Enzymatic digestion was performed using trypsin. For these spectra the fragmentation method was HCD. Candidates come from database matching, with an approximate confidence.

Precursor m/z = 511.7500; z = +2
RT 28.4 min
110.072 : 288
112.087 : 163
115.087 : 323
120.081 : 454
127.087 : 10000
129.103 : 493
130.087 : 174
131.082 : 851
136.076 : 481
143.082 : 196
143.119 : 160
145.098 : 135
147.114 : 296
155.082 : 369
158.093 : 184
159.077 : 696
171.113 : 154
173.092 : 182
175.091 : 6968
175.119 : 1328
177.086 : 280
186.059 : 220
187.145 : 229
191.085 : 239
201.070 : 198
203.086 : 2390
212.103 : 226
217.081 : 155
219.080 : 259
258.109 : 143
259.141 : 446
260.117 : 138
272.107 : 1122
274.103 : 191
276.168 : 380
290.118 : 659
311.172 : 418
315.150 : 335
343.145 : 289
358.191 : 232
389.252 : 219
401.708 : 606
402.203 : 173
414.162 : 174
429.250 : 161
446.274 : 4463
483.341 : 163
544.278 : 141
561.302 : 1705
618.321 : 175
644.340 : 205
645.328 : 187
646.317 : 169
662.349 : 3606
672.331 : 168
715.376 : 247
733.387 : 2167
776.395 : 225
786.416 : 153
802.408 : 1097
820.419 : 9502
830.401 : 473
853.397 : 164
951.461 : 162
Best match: AMSATDGLTR
Conf.: 0.99
Calculated mass: 1021.4862 Da; Mass error: -0.8 ppm; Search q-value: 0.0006; Observed mass: 1021.485 Da; Cleavage: one end was not made by the enzyme; Order taken from the database: none
Peak labels:
- 112.087: imm R-NH3
- 131.082: int(SA-CO)
- 143.119: int(GL-CO)
- 145.098: int(AT-CO)
- 155.082: int(AT-H2O)
- 158.093: y1-NH3
- 159.077: int(SA)
- 171.113: int(GL)
- 173.092: int(AT)
- 175.091: a2
- 175.119: y1
- 191.085: int(MS-CO)
- 201.070: int(MS-H2O)
- 203.086: b2
- 217.081: int(TD)
- 219.080: int(MS)
- 259.141: y2-NH3
- 272.107: b3-H2O
- 274.103: int(TDG)
- 276.168: y2
- 290.118: b3
- 343.145: b4-H2O
- 358.191: y7-H2O²⁺
- 389.252: y3
- 401.708: y8-H2O²⁺
- 402.203: y8-NH3²⁺
- 429.250: y4-NH3
- 446.274: y4
- 544.278: y5-NH3
- 561.302: y5
- 644.340: y6-H2O
- 645.328: y6-NH3
- 662.349: y6
- 715.376: y7-H2O
- 733.387: y7
- 802.408: y8-H2O
- 820.419: y8
- 951.461: y9